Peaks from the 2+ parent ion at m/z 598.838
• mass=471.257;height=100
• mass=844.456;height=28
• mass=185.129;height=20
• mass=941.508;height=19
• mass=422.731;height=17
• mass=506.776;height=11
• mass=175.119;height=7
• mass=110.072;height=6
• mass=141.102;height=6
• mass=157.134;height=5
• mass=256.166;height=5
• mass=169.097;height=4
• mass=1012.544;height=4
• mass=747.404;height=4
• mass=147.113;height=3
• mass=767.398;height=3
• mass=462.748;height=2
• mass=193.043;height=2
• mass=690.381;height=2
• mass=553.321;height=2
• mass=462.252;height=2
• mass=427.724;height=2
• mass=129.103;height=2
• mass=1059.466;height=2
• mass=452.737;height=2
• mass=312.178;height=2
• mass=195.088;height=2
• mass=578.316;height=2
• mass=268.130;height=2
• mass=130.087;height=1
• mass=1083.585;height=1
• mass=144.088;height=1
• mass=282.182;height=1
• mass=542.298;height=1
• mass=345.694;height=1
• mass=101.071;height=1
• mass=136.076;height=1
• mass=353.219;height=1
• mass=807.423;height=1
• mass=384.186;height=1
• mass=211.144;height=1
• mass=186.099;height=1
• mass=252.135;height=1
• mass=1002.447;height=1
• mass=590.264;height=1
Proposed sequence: LAAPPGHQLHR - near certain, 99%
Molecular formula: C53H85N19O13; Monoisotopic mass: 1195.6574 Da; Precursor neutral mass: 1195.661 Da
Ion assignments:
m/z 101.071: immonium Q
m/z 110.072: immonium H
m/z 141.102: internal AP-CO
m/z 157.134: a_2
m/z 169.097: internal AP
m/z 175.119: y_1
m/z 185.129: b_2
m/z 195.088: internal GH
m/z 252.135: internal PPG
m/z 256.166: b_3
m/z 312.178: y_2
m/z 345.694: y_5 2+
m/z 353.219: b_4
m/z 422.731: y_7 2+
m/z 462.748: y_8-NH3 2+
m/z 471.257: y_8 2+
m/z 506.776: y_9 2+
m/z 542.298: y_10 2+
m/z 553.321: y_4
m/z 690.381: y_5
m/z 747.404: y_6
m/z 844.456: y_7
m/z 941.508: y_8
m/z 1012.544: y_9
m/z 1083.585: y_10

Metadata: The sample material stems from Homo sapiens. Sample conditions: material: blood plasma. Ion dissociation was performed by HCD.